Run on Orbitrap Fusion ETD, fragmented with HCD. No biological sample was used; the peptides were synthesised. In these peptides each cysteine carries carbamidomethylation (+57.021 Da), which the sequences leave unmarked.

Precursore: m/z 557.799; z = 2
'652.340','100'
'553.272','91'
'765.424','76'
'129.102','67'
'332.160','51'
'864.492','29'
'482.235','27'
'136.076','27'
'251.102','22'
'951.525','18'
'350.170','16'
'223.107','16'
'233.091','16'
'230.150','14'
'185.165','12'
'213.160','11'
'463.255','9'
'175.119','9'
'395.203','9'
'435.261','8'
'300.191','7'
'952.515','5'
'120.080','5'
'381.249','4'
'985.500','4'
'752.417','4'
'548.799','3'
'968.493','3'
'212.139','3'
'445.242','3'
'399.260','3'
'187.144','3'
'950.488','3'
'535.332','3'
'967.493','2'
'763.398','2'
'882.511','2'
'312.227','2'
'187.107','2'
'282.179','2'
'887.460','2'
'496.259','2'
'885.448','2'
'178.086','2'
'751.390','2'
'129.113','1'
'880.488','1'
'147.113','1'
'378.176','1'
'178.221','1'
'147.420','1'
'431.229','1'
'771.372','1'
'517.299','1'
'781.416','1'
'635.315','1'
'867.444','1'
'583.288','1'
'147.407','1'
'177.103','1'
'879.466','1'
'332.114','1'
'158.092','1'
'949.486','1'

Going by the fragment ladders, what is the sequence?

Precursor at m/z 557.799 and 2+, hence neutral mass 1113.583 Da.

The y ions, taken from the C-terminus, build up from water plus a proton (19.018):
y1 175.119: +156.101 = R
y3 395.203: +220.084 = a mass that would fit G + Y
y4 482.235: +87.032 = S
y5 553.272: +71.037 = A
y6 652.340: +99.068 = V
y7 765.424: +113.084 = L/I
y8 864.492: +99.068 = V
y9 951.525: +87.033 = S
Step from the final y ion to the whole peptide (MH+): 163.07 = Y

Take a proton (1.007) as the start and read the b series from the N-terminus:
b2 251.102: +250.095 = a mass that would fit S + Y
b3 350.170: +99.068 = V
b4 463.255: +113.085 = L/I

Combined: YSVLVAS(220.084 Da)R. These steps give only the mass of each gap. Each L may be isoleucine.

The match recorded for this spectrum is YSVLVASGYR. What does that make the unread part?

GY accounts for the 220.084 gap (calc. 220.085).
Peptide mass: 1113.582 Da (calculated).

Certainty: high, 99%
Ion assignments: imm R = 129.113, imm Y = 136.076, y1-NH3 = 158.092, y1 = 175.119, internal VL-CO = 185.165, internal SV = 187.107, internal VL = 213.160, a2 = 223.107, b2-H2O = 233.091, b2 = 251.102, internal SVL-H2O = 282.179, internal SVL = 300.191, internal VLV = 312.227, b3-H2O = 332.160, b3 = 350.170, y3-NH3 = 378.176, y3 = 395.203, internal SVLV = 399.260, a4 = 435.261, b4-H2O = 445.242, b4 = 463.255, y4 = 482.235, y5 = 553.272, y6-NH3 = 635.315, y6 = 652.340, y7 = 765.424, y8 = 864.492, y9 = 951.525, y9 M+1 = 952.515